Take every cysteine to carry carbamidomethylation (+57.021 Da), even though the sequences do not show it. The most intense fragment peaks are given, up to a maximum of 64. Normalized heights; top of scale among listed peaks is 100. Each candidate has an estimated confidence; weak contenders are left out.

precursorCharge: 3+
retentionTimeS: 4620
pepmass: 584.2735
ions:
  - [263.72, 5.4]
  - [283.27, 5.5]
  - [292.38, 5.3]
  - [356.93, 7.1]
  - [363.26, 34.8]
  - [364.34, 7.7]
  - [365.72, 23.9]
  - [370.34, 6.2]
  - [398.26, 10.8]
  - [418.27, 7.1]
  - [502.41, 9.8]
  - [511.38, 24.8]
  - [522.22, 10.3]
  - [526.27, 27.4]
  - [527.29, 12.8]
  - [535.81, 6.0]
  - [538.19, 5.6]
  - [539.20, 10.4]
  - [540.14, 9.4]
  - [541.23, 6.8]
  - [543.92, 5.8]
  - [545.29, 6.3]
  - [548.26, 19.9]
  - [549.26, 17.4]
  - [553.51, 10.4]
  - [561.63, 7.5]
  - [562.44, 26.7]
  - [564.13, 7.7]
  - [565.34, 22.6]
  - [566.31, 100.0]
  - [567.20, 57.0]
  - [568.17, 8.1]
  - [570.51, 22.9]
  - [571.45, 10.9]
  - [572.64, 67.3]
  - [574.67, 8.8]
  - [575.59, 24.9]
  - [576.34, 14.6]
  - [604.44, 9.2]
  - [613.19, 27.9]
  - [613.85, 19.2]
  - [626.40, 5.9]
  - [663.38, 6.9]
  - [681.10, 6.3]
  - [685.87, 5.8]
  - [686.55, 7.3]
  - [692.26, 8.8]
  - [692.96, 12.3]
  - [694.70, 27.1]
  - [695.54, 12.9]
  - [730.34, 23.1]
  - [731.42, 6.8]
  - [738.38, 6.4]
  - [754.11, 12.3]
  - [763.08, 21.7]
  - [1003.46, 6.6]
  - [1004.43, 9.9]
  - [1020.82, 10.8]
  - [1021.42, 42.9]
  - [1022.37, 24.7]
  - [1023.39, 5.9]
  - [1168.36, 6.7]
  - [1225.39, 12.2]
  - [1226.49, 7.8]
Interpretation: ILSWYDNEFGYSTR (confident)
PTMs: none
Chemical formula: C81H111N19O25
Precursor error: -0.7 ppm
Share of listed intensity explained: 51%
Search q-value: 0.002
Species: Borreliella burgdorferi
Order not shown by the fragments: S3-W4, D6-E8, T13-R14
Fragment ions: 263.72 [y4^2] | 292.38 [y5^2] | 363.26 [y3] | 364.34 [y3 13C] | 365.72 [y6^2] | 502.41 [b8-H2O^2] | 511.38 [b8^2] | 526.27 [y4] | 527.29 [y4 13C] | 535.81 [y9-H2O^2] | 565.34 [y5-H2O] | 566.31 [y5-NH3] | 604.44 [b10-H2O^2] | 613.19 [b10^2] | 626.40 [y10^2] | 663.38 [b5] | 685.87 [b11-H2O^2] | 694.70 [b11^2] | 730.34 [y6] | 731.42 [y6 13C] | 738.38 [b12^2] | 763.08 [y12^2] | 1003.46 [b8-H2O] | 1021.42 [b8] | 1022.37 [b8 13C] | 1168.36 [b9] | 1225.39 [b10] | 1226.49 [b10 13C]

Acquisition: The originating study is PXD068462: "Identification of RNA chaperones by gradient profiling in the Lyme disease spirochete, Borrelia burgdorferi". Organism of origin: Borreliella burgdorferi. Cell lysate separated on 10-40% glycerol gradient into 20 fractions; filter-aided SDS/urea digestion with trypsin, C18 desalting; nanoAcquity BEH C18 nanoLC, LTQ Orbitrap Velos, top-10 data-dependent CID, label-free. Conditions of this sample: run type: fraction series; strain: B31-5A4; material: cell lysate; medium: BSK-II medium; extract: glycerol gradient 10-40% fraction; fraction: fraction 4. Protein digestion was performed with trypsin. For these measurements the instrument was LTQ Orbitrap Velos and fragmentation was done by CID. The fragment scans are low resolution (about ±0.5 m/z).